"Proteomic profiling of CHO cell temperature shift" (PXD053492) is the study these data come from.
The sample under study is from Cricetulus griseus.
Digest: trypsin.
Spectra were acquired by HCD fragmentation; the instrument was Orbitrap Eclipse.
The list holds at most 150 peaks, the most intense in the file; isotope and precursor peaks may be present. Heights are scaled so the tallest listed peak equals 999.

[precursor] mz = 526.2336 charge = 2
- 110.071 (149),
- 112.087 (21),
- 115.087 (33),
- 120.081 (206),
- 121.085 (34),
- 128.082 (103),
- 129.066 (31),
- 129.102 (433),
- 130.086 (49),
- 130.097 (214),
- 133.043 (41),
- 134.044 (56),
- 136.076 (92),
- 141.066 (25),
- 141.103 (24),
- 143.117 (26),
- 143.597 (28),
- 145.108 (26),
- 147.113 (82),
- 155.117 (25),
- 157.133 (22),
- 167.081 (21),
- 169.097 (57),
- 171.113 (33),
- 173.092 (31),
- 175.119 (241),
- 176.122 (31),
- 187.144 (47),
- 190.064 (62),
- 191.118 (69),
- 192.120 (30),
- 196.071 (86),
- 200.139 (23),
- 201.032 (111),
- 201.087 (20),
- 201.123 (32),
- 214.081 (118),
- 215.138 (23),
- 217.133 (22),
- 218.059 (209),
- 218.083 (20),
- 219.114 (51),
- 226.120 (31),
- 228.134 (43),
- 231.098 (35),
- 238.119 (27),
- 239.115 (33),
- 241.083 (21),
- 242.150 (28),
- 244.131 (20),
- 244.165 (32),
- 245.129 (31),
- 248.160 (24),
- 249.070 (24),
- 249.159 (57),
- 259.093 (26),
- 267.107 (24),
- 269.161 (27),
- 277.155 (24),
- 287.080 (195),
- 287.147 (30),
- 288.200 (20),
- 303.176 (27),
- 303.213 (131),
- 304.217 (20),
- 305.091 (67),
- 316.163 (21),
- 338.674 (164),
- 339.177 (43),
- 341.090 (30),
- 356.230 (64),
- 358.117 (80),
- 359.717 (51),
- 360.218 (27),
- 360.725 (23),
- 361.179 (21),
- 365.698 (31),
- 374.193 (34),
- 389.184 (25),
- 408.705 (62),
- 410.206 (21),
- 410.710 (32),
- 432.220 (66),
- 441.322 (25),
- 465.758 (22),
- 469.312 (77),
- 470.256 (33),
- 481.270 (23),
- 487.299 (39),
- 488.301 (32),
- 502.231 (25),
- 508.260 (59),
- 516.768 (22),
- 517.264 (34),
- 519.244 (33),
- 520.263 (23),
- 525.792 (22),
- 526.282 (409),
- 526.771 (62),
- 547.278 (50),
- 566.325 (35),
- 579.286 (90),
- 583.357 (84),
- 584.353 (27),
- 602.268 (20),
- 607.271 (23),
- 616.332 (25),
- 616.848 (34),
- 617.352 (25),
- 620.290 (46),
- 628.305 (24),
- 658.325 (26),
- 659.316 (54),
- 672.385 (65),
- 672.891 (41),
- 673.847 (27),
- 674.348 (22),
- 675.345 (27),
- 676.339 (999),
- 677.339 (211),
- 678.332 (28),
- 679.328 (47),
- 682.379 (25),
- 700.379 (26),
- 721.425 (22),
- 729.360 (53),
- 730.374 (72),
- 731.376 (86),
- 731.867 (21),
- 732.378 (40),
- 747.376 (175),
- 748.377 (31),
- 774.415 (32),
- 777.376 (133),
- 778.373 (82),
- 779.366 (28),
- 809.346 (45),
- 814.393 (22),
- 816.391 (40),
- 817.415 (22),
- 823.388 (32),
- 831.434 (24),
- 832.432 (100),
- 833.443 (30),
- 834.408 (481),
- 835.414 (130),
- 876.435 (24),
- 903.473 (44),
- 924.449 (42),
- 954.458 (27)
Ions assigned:
y6	676.339
y8	834.408
y1	175.119
y6 isotope	677.339
b2	218.059
imm. F	120.081
b3-H2O	287.080
y7	747.376
y6++	338.674
y8 isotope	835.414
y5	579.286
b4-H2O	358.117
int FA-CO	191.118
b3	305.091
y4	432.220
a2	190.064
y8-H2O++	408.705
int AP	169.097
y6-NH3	659.316
y7-H2O	729.360
int FA	219.114
y6++ isotope	339.177
imm. C(cam)	133.043
y8-H2O	816.391
y7++	374.193
imm. F isotope	121.085
int PF	245.129
y1 isotope	176.122
y7 isotope	748.377
y6-H2O	658.325
int PFAAD	502.231
int AP-CO	141.103
int PF-CO	217.133
int APF	316.163
imm. R-NH3	112.087
y3	361.179
ID: GC[Carbamidomethyl]SAPFAADR
How sure: high, 99%
PTMs: carbamidomethylation on C2
Calculated mass: 1050.4553 Da
Mass error: -2.5 ppm
Share of listed intensity explained: 43%
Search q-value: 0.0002
Measured neutral mass: 1050.453 Da
Residues the ladder does not order: G1-C2, A8-D9